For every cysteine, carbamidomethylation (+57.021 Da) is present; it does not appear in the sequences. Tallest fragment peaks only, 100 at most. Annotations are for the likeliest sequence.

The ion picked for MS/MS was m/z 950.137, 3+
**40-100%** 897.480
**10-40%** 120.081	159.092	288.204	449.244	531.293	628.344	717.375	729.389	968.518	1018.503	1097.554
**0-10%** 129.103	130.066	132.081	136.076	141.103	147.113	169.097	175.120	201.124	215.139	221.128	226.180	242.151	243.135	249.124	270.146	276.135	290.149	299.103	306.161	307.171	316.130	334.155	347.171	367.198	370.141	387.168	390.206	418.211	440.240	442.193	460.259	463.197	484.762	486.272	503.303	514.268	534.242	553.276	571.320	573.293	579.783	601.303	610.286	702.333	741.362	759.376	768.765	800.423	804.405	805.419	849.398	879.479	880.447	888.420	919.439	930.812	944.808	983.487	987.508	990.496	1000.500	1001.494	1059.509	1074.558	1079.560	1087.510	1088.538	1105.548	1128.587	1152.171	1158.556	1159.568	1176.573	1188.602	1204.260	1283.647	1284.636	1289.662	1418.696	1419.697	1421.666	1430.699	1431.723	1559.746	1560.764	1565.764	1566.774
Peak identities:
120.081	immonium F
141.103	internal-AP-CO
159.092	immonium W
169.097	internal-AP
175.120	y1
215.139	internal-LE-CO
242.151	internal-QL
243.135	internal-LE
270.146	internal-PAT
276.135	internal-FQ
288.204	y2
290.149	b3
306.161	y6-NH3++
316.130	internal-WE
334.155	internal-FW
347.171	internal-AFQ
387.168	internal-WEA
390.206	internal-LEF
418.211	b4
440.240	y9-H2O++
449.244	y9++
460.259	internal-AFQL
463.197	internal-EFW
484.762	y10++
514.268	b5-NH3
531.293	b5
571.320	y5
628.344	y6
717.375	b6
729.389	y7
800.423	y8
804.405	b7
879.479	y9-H2O
880.447	y9-NH3
897.480	y9
919.439	b8
968.518	y10
1000.500	b9-H2O
1018.503	b9
1079.560	y11-H2O
1087.510	b10-H2O
1097.554	y11
1105.548	b10
1158.556	b11-H2O
1159.568	y21++
1176.573	b11
1283.647	y12
1289.662	b12
1418.696	b13
1419.697	b13 M+1
1430.699	y13
1559.746	y14
1565.764	b14
1566.774	b14 M+1
Putative peptide: AAFQLWSN[+0.9840]VSALEFWEAPATGPADIR
Reliability: 0.99
Runners-up: none close
PTMs: deamidation on N8 | Formula: C132H190N32O39 | Theoretical neutral mass: 2847.3868 Da | From protein: Matrix metalloproteinase-28 (MMP28, Q9H239) | Residues: 157-182 | Species: Homo sapiens | Measured neutral mass: 2847.389 Da | Stretches of unproven order: A1-F3, P22-D24

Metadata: Sample source (organism): Homo sapiens. The sample was digested using trypsin. These are HCD spectra.